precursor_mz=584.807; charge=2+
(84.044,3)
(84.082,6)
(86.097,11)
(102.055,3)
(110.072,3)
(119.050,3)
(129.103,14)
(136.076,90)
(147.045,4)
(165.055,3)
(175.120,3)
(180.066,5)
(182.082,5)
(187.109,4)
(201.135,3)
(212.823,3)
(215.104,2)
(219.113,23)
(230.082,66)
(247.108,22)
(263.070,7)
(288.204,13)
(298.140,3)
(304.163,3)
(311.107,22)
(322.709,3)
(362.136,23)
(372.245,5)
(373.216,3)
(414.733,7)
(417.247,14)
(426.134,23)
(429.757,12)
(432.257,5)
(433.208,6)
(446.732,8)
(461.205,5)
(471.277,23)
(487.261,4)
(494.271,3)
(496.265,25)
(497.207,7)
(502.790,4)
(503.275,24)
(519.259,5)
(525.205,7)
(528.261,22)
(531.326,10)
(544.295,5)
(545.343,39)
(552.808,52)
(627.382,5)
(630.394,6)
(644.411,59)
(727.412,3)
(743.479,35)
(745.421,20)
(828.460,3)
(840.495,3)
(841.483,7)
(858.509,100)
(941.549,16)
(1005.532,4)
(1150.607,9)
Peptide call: YM(ox)DVVKERI (0.99)
PTMs: oxidation on M2; Formula: C51H85N13O16S; Matched intensity: 70%; Bond coverage: 8 of 8; Protein match: ATP-dependent RNA helicase DDX24 (DDX24, Q9GZR7); Location: 721-729; Species: Homo sapiens
Labelled peaks: Imm-E-H2O (84.044), Imm-K-NH3 (84.082), Imm-L/I (86.097), Imm-E (102.055), Imm-Y (136.076), internal DV-CO (187.109), internal DV (215.104), b2-CH4SO (247.108), internal M(ox)D (263.070), y2 (288.204), b2 (311.107), y5(2+) (322.709), b3-CH4SO (362.136), y6(2+) (372.245), y3 (417.247), b3 (426.134), y7(2+) (429.757), b4-CH4SO (461.205), y8-CH4SO(2+) (471.277), y8-H2O(2+) (494.271), a4 (497.207), y8(2+) (503.275), b8(2+) (519.259), b4 (525.205), y4 (545.343), parent-CH4SO(2+) (552.808), y5-NH3 (627.382), y5 (644.411), y6 (743.479), y7-H2O (840.495), y7-NH3 (841.483), y7 (858.509), y8-CH4SO (941.549)

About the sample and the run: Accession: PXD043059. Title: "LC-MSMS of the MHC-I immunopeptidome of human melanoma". Source species: Homo sapiens. Sample details: extract: MHC class I immunoprecipitated peptides. Digestion enzyme: none used. Note that the instrument was orbitrap.